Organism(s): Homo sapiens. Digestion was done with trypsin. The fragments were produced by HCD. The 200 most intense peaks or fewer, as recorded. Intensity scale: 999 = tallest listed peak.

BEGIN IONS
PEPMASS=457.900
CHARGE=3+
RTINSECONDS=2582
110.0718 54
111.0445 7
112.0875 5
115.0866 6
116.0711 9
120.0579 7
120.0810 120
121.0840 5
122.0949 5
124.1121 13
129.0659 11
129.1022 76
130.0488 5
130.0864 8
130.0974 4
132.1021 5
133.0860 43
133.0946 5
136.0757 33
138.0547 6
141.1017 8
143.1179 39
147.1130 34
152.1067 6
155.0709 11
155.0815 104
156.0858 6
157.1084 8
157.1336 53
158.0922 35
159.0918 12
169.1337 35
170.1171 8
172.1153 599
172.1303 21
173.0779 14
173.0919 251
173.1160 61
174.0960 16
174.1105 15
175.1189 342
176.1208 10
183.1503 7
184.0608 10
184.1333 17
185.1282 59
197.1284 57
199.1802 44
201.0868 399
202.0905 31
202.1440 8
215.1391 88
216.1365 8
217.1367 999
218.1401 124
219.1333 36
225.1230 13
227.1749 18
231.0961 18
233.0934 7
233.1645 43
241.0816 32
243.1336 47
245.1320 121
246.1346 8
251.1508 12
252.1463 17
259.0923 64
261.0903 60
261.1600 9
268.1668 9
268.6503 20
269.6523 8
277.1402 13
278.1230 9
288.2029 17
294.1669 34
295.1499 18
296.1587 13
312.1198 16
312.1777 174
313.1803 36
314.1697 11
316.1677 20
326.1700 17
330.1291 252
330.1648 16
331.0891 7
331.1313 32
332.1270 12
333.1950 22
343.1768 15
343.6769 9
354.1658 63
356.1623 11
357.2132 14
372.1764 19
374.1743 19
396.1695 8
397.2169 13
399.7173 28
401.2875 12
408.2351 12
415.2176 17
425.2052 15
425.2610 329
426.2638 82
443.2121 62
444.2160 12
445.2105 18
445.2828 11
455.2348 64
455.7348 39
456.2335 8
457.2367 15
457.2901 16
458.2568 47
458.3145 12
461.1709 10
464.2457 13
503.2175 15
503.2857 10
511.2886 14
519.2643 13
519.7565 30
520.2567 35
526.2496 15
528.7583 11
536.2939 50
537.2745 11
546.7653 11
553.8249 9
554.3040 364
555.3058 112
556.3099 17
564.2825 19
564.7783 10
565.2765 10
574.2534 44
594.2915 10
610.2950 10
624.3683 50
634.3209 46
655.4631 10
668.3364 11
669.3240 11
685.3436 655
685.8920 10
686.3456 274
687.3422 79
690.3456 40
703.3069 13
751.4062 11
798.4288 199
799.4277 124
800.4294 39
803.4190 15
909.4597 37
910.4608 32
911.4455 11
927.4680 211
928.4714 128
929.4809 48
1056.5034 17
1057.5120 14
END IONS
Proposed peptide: MIAEEIMEIHR
Probability correct: 0.90
Modified residues: none
Bonds covered: 9 of 10
Neutral mass: 1370.678 Da
Peak labels:
| m/z | ion |
|---|---|
| 110.0718 | immonium H |
| 112.0875 | immonium R-17 |
| 157.1084 | y1-18 |
| 157.1336 | IA-28 internal |
| 158.0922 | y1-17 |
| 173.0919 | AE-28 internal |
| 174.0960 | AE-28 internal isotope |
| 175.1189 | y1 |
| 176.1208 | y1 isotope |
| 185.1282 | IA internal |
| 201.0868 | AE internal |
| 202.0905 | AE internal isotope |
| 215.1391 | EI-28 internal |
| 217.1367 | a2 |
| 218.1401 | a2 isotope |
| 225.1230 | EI-18 internal |
| 231.0961 | EE-28 internal |
| 233.0934 | ME-28 internal |
| 241.0816 | EE-18 internal |
| 243.1336 | EI internal |
| 245.1320 | b2 |
| 246.1346 | b2 isotope |
| 251.1508 | IH internal |
| 259.0923 | EE internal |
| 261.0903 | ME internal |
| 268.6503 | y4-18(2+) |
| 294.1669 | y2-18 |
| 295.1499 | y2-17 |
| 296.1587 | IAE-18 internal |
| 312.1198 | AEE-18 internal |
| 312.1777 | y2 |
| 313.1803 | y2 isotope |
| 314.1697 | IAE internal |
| 316.1677 | b3 |
| 330.1291 | AEE internal |
| 331.1313 | AEE internal isotope |
| 343.1768 | y5(2+) |
| 343.6769 | y5(2+) isotope |
| 354.1658 | EEI-18 internal |
| 356.1623 | EIM-18 internal |
| 372.1764 | EEI internal |
| 374.1743 | EIM internal |
| 399.7173 | y6(2+) |
| 408.2351 | y3-17 |
| 425.2610 | y3 |
| 426.2638 | y3 isotope |
| 443.2121 | IAEE internal |
| 444.2160 | IAEE internal isotope |
| 445.2105 | b4 |
| 455.2348 | y7-18(2+) |
| 455.7348 | y7-18(2+) isotope |
| 456.2335 | y7-18(2+) 2nd isotope |
| 503.2175 | EEIM internal |
| 519.7565 | y8-18(2+) |
| 520.2567 | y8-18(2+) isotope |
| 528.7583 | y8(2+) |
| 536.2939 | y4-18 |
| 537.2745 | y4-17 |
| 554.3040 | y4 |
| 555.3058 | y4 isotope |
| 556.3099 | y4 2nd isotope |
| 564.2825 | y9(2+) |
| 574.2534 | b5 |
| 669.3240 | b6-18 |
| 685.3436 | y5 |
| 686.3456 | prec(2+) |
| 798.4288 | y6 |
| 799.4277 | y6 isotope |
| 800.4294 | y6 2nd isotope |
| 909.4597 | y7-18 |
| 910.4608 | y7-18 isotope |
| 927.4680 | y7 |
| 928.4714 | y7 isotope |
| 929.4809 | y7 2nd isotope |
| 1056.5034 | y8 |
| 1057.5120 | y8 isotope |